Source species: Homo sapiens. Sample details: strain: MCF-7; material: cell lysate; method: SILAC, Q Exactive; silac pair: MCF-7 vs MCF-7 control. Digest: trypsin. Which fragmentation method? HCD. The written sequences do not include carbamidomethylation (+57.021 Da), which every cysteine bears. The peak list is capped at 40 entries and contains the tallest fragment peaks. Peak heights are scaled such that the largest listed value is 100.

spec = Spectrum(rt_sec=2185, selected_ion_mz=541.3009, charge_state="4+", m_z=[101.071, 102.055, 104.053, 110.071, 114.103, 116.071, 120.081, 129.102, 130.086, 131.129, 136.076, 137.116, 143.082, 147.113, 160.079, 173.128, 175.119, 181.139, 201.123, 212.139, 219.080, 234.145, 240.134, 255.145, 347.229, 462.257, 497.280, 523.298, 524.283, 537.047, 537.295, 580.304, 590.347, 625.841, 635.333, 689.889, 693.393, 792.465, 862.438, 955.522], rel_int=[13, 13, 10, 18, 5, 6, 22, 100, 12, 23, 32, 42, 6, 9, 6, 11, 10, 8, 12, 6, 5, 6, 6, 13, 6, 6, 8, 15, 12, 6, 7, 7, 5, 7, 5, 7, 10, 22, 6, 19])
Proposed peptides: {"KLQGEVEKYQQLQKDLSK": "90%"}
Mods: none
Elemental formula: C95H160N26O31
Calculated monoisotopic mass: 2161.1743 Da
Matched intensity: 42%
From protein: Prefoldin subunit 6 (PFDN6, O15212)
Species: Homo sapiens
Neutral mass: 2161.174 Da
Order not fixed by the main ion series: K1-E7, Y9-Q13
Annotated peaks: {"147.11": "y1", "234.15": "y2", "347.23": "y3", "462.26": "y4", "590.35": "y5", "625.84": "y10^2", "689.89": "y11^2", "129.10": "y1-H2O", "130.09": "y1-NH3", "537.05": "precursor-NH3^4", "101.07": "imm(Q)", "102.06": "imm(E)", "136.08": "imm(Y)", "537.30": "precursor-NH3^4 13C"}